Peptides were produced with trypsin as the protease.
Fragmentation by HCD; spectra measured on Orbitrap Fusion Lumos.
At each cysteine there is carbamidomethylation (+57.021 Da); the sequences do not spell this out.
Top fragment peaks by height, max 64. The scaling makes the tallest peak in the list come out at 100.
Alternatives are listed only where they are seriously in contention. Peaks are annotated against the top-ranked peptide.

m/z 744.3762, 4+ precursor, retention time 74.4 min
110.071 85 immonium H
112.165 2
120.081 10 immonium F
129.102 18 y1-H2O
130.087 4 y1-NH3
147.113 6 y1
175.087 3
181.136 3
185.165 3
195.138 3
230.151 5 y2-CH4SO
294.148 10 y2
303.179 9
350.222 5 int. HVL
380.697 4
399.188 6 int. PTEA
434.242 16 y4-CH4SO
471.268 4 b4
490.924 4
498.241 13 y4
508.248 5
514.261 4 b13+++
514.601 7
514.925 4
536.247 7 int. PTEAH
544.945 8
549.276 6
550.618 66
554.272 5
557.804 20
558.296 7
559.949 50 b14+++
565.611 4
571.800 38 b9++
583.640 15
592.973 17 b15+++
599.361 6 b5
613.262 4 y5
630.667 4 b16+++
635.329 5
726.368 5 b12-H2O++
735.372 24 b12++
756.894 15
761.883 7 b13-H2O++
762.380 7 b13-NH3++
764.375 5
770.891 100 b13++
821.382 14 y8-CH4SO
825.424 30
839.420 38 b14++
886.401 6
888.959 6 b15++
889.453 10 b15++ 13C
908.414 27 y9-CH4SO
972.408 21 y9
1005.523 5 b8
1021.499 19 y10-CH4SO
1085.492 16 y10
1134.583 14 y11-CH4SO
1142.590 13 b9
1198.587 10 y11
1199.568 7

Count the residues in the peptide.
It contains 26 residues.

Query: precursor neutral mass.
Computed: 2973.476 Da. Method: (m/z − 1.00728) × 4.

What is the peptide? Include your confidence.
RTVNKVCFHPTEAHVLLSGSQDGFM(+15.99)K
ID confidence: 99%

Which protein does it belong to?
GATOR2 complex protein WDR24 (WDR24, Q96S15), residues 121 to 146.

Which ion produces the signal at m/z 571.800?
That's b9++ at m/z 571.800, in other words the first 9 residues (RTVNKVCFH), charge 2+.